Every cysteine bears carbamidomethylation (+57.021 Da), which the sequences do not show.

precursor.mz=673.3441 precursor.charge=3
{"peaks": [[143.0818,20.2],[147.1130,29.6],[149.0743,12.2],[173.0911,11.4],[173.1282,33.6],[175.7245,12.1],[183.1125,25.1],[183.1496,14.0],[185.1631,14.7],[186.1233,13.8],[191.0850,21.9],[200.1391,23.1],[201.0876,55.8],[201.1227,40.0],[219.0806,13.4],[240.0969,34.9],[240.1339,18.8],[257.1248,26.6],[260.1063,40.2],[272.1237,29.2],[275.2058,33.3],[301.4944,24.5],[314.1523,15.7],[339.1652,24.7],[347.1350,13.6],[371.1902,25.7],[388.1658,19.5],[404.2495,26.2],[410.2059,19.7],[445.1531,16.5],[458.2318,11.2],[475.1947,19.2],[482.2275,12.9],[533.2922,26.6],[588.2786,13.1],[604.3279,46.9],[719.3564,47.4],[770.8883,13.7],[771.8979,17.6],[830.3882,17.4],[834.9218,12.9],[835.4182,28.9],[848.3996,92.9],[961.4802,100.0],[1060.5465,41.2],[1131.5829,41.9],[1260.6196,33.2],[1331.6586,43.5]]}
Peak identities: y1 = 147.11, y2 = 275.21, y3 = 404.25, y4 = 533.29, y5 = 604.33, y6 = 719.36, y7 = 848.40, y8 = 961.48, y9 = 1060.55, y10 = 1131.58, y11 = 1260.62, y12 = 1331.66, b2 = 201.12, b5 = 588.28, y7-H2O = 830.39, y14-H2O²⁺ = 770.89, y15-H2O²⁺ = 834.92, y15-NH3²⁺ = 835.42, b2-H2O = 183.11, b3-H2O = 314.15, a2 = 173.13, int(AE-CO) = 173.09, int(SM-CO) = 191.09, int(AE) = 201.09, int(SM) = 219.08, int(QQ) = 257.12, int(MQ) = 260.11, int(AEA) = 272.12, int(SMQ) = 347.14, int(VAEA) = 371.19, int(MQQ) = 388.17, int(EDAE) = 445.15, int(SMQQ) = 475.19
Ranking:
* LSMQQVAEAVIEDAEEKK, probability 99%
Mods: none | Theoretical neutral mass: 2017.0038 Da | Explained intensity: 79% | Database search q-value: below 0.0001 | Protein match: Response regulator (OGH68_08680, A0ABY6I3J7) | Protein's organism: Streptomyces peucetius

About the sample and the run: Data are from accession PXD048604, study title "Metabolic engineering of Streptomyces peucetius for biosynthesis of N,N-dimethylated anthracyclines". In terms of species, the sample is from Streptomyces peucetius subsp. caesius. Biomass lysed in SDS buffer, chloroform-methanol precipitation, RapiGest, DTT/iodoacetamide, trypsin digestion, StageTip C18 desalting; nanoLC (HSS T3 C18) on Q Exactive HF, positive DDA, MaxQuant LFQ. Proteolysis: trypsin. MS/MS on Q Exactive HF, fragmentation by HCD.